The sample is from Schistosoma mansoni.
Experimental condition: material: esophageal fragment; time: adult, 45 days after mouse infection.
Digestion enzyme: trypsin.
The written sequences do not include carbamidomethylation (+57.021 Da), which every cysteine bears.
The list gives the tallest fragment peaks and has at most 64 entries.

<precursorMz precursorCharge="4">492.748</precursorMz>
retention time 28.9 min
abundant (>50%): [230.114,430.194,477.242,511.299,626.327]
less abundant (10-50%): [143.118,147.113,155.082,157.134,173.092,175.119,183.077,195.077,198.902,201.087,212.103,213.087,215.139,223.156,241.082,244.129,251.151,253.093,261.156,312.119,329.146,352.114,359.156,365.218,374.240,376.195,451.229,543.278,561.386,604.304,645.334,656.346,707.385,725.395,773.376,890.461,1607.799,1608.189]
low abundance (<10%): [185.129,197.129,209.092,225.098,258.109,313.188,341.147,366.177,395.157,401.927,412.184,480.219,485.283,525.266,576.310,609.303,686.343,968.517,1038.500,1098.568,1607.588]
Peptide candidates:
1. TQEALQAEEDKVN[+0.9840]HLNK (0.99)
Modifications: deamidation on N13
Cleavages seen: 11 of 16
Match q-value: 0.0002
Order taken from the database: T1-Q2, Q6-E9, D10-K11
Explained peaks: 147.113 = y1+, 212.103 = b2-H2O+, 213.087 = b2-NH3+, 230.114 = b2+, 244.129 = y2-NH3+, 261.156 = y2+, 313.188 = int(ALQ), 329.146 = int(QEA), 341.147 = b3-H2O+, 359.156 = b3+, 366.177 = int(N[+0.9840]HL), 374.240 = y3+, 412.184 = b4-H2O+, 430.194 = b4+, 480.219 = int(N[+0.9840]HLN), 511.299 = y4+, 525.266 = b5-H2O+, 543.278 = b5+, 609.303 = y5-NH3+, 626.327 = y5+, 725.395 = y6+, 968.517 = y8+